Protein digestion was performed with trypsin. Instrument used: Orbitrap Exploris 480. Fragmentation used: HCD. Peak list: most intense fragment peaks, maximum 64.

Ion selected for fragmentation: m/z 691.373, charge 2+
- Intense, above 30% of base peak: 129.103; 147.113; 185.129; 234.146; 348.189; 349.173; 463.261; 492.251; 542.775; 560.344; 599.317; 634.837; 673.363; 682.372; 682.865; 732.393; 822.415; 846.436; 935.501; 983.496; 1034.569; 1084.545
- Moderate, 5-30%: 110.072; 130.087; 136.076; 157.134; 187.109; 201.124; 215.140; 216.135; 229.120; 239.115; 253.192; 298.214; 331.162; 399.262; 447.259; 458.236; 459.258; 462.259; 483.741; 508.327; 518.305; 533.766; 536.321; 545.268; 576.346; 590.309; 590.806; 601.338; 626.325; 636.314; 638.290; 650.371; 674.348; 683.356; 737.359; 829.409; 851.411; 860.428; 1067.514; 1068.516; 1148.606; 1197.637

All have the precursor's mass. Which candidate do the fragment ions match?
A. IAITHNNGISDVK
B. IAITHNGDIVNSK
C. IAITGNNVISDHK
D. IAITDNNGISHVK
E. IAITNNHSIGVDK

B
b and y ions matched in the spectrum: 15 for A, 23 for B, 11 for C, 11 for D and 11 for E.

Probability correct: 90%
Assigned peaks: {"y(2)": 234.15, "y(8)": 846.44, "y(10)++": 542.78, "y(10)": 1084.55, "y(9)++": 492.25, "y(9)": 983.50, "y(12)++": 634.84, "y(3)": 348.19, "y(11)++": 599.32, "b(2)": 185.13, "b(9)": 935.50, "y(1)-H2O": 129.10, "b(8)": 822.42, "precursor-NH3++": 682.87, "y(7)": 732.39, "b(10)": 1034.57, "precursor-H2O++": 682.37, "y(1)": 147.11, "y(5)": 560.34, "internal DI": 229.12, "y(4)": 447.26, "immonium H": 110.07, "a(2)": 157.13, "y(3)-NH3": 331.16, "b(11)": 1148.61, "internal DI-CO": 201.12, "y(2)-H2O": 216.14, "b(3)": 298.21, "a(5)": 508.33, "y(11)": 1197.64, "b(6)": 650.37, "internal TH": 239.12, "b(5)": 536.32, "y(1)-NH3": 130.09, "b(4)": 399.26, "y(8)-NH3": 829.41, "y(12)-NH3++": 626.33, "y(10)-NH3 isotope": 1068.52, "y(9)-NH3++": 483.74, "y(10)-H2O++": 533.77, "y(10)-NH3": 1067.51, "internal IT": 215.14, "y(11)-NH3++": 590.81, "y(11)-H2O++": 590.31}